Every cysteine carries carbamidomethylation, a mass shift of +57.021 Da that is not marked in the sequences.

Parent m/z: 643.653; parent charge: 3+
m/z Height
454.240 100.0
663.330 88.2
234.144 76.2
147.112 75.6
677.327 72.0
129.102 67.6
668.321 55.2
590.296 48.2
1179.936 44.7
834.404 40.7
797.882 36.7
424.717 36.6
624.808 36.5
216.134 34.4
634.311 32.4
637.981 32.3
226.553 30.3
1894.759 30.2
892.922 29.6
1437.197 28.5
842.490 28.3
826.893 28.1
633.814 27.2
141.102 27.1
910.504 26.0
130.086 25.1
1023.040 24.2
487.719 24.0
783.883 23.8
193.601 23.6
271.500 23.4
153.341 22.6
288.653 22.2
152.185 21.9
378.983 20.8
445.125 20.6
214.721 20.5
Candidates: {"[Delta:H(2)C(2)]-RVQRPEDASGGSSPSGTSK": "unlikely"}
Observed mass: 1927.937 Da
Interpreted peaks:
- y1, 147.112
- y2, 234.144
- y6 2+, 288.653
- y7, 663.330
- b7 2+, 454.240
- b11 2+, 590.296
- b12 2+, 633.814
- b13 2+, 677.327
- b16 2+, 797.882
- y1-H2O, 129.102
- y1-NH3, 130.086
- y2-H2O, 216.134
- b12-H2O 2+, 624.808
- b13-H2O 2+, 668.321
- precursor-NH3 3+, 637.981
- b12 2+ isotope, 634.311

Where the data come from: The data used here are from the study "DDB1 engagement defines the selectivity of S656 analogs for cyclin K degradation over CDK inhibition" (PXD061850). Derived from Homo sapiens. The peptides result from digestion with trypsin. MS/MS on Q Exactive HF, fragmentation by HCD.